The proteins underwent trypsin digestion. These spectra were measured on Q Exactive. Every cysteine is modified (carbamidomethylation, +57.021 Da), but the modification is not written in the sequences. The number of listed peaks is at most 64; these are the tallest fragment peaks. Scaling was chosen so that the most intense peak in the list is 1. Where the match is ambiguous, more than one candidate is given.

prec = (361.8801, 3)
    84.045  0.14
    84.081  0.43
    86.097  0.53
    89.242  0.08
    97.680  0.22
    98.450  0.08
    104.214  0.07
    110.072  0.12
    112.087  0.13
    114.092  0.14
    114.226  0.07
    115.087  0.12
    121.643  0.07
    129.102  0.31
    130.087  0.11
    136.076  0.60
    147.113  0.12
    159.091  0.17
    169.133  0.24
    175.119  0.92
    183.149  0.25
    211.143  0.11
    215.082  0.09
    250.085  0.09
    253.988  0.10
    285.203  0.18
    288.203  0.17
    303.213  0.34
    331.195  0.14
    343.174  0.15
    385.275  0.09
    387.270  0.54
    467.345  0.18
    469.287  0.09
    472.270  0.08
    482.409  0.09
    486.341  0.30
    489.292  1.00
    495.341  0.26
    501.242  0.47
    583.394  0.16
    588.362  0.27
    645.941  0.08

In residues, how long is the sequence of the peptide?
A total of 10 residues.

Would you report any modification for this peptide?
No reportable modification.

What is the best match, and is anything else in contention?
RGETGPVVLR (very high)

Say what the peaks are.
84.045 is imm. E-18, 86.097 is imm. L/I, 112.087 is imm. R-17, 175.119 is y1, 288.203 is y2, 343.174 is b3, 387.270 is y3, 486.341 is y4, 501.242 is b5, 583.394 is y5

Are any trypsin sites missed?
Yes, 1: after R1.

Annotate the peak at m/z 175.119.
The identity of the m/z 175.119 peak is y1: the last residue (R), charge 1+.

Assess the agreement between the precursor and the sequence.
The expected m/z is 361.8805, making the error -1.1 ppm.

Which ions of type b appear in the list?
b3 and b5.